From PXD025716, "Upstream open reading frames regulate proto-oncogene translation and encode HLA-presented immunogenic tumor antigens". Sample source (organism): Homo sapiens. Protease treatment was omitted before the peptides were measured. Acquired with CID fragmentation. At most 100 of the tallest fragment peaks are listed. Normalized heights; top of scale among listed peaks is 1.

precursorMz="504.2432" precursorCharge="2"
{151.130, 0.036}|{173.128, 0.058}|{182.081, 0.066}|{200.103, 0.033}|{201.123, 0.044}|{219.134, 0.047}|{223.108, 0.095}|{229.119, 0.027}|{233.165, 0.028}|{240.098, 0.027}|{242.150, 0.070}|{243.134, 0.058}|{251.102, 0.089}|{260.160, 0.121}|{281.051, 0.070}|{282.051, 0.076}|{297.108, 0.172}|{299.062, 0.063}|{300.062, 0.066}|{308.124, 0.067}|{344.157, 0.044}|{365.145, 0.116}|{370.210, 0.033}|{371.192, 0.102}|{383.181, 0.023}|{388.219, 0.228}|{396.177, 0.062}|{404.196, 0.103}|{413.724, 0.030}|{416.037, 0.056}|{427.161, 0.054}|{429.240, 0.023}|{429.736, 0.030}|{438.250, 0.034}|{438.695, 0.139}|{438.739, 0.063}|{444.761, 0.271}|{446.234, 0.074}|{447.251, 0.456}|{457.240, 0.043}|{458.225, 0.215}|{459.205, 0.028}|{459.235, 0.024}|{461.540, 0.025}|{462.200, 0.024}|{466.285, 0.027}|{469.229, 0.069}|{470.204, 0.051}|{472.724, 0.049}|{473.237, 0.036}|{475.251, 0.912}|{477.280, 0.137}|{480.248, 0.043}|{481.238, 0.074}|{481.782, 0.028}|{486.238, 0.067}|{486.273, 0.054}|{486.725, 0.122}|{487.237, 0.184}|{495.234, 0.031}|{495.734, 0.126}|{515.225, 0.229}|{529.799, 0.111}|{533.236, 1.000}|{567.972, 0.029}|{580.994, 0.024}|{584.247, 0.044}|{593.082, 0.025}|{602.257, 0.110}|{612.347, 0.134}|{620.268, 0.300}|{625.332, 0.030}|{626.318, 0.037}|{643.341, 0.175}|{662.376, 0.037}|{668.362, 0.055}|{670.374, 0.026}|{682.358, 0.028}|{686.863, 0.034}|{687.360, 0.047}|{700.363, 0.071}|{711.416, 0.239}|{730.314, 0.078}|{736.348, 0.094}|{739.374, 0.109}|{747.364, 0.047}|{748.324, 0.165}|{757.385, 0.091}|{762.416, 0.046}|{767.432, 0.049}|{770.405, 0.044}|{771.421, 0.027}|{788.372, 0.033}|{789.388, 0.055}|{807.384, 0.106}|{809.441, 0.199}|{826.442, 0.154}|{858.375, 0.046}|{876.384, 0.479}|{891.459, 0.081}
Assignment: SYGGPASQQL
Match confidence: very high, 99%
Elemental formula: C43H66N12O16
Bond coverage: 8 of 9
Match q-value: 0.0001
Observed mass: 1006.472 Da
Residues whose order the peaks leave open: S1-Y2
Peak annotations: y2 (260.16), y3 (388.22), y4 (475.25), y6 (643.34), y7 (700.36), y8 (757.39), b2 (251.10), b3 (308.12), b4 (365.15), b5 (462.20), b6 (533.24), b7 (620.27), b8 (748.32), b9 (876.38), y2-H2O (242.15), y2-NH3 (243.13), y3-H2O (370.21), y3-NH3 (371.19), y4-H2O (457.24), y4-NH3 (458.23), y6-H2O (625.33), y6-NH3 (626.32), y7-H2O (682.36), y8-H2O (739.37), b6-H2O (515.23), b7-H2O (602.26), b8-H2O (730.31), b9-H2O (858.38), a2 (223.11), precursor-H2O²⁺ (495.23), precursor-NH3²⁺ (495.73), int SQQ (344.16)